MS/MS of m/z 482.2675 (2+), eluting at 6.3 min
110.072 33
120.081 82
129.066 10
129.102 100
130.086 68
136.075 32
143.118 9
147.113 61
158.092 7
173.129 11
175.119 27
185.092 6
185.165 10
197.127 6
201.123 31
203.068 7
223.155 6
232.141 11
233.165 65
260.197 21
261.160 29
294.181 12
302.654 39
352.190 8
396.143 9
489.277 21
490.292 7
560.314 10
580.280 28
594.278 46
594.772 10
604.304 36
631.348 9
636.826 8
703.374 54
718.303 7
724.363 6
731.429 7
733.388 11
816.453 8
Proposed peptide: FLVDKEGR
Est. probability: 99%
Chemical formula: C43H70N12O13
Calculated monoisotopic mass: 962.5185 Da
Precursor mass error: +2.0 ppm
Explained intensity: 40%
Backbone bonds with an ion: 6 of 7
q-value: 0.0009
Source protein: Glutathione peroxidase (LOC100840484, I1J0G2)
Stretches of unproven order: K5-E6
Peak labels: 120.08 immonium F, 158.09 y1-NH3, 175.12 y1, 232.14 y2, 233.17 a2, 261.16 b2, 302.65 y5++, 352.19 y6++, 489.28 y4, 604.30 y5, 703.37 y6, 816.45 y7

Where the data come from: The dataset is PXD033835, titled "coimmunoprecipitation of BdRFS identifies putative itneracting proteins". The sample derives from Brachypodium distachyon. Experimental condition: material: leaf; health: healthy; extract: co-immunoprecipitation eluate, in-gel trypsin digest. The sample was digested using trypsin. The mass spectrometer used was Q Exactive HF, with HCD as the fragmentation method.